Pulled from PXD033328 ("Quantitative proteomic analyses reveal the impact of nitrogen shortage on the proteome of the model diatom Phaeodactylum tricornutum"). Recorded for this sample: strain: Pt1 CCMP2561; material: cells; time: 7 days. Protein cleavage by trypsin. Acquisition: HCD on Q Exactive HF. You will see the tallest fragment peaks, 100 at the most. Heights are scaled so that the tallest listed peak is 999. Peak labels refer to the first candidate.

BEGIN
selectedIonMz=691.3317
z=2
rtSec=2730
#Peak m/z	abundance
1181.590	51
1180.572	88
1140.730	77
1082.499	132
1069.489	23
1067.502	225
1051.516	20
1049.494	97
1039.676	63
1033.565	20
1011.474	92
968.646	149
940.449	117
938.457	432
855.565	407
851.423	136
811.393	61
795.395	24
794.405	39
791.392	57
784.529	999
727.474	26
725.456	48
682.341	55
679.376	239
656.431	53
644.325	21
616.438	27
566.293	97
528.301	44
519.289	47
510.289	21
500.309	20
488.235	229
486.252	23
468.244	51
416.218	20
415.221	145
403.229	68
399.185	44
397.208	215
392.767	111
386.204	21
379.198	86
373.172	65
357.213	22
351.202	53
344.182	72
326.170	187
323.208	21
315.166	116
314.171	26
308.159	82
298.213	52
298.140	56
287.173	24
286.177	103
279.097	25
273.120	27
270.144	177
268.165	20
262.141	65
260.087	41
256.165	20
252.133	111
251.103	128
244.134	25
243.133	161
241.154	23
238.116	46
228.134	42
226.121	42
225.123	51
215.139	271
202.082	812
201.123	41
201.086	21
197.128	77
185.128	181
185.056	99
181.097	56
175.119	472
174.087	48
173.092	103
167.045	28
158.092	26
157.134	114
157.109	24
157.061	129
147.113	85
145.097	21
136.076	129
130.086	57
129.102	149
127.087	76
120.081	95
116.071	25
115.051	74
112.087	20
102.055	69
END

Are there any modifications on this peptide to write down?
No, nothing to report.

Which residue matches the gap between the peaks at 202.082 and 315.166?
The interval measures 113.084 and matches leucine or isoleucine (L/I), residue mass 113.084.

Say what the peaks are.
b2+ at 202.08, y1+ at 175.12, y8+ at 938.46, y5+ at 679.38, y9+ at 1067.50, y7+ at 851.42, imm. Y at 136.08, b3+ at 315.17, b2-NH3+ at 185.06, y9-H2O+ at 1049.49, y4+ at 566.29, imm. E at 102.06, y3+ at 403.23, internal SGDL at 373.17, b3-NH3+ at 298.14, a2+ at 174.09, internal SGD at 260.09, y6+ at 794.41, y2-NH3+ at 273.12, y1-NH3+ at 158.09, a3+ at 287.17, y1-H2O+ at 157.11, y3-NH3+ at 386.20, imm. R-NH3 at 112.09

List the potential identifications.
- SNLESGDLYLDR - 99%

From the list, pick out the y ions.
y1, y3, y4, y5, y6, y7, y8 and y9.

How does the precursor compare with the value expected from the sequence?
The theoretical value, m/z 691.3333, yields a relative error of -2.4 ppm.

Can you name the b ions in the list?
b2 and b3.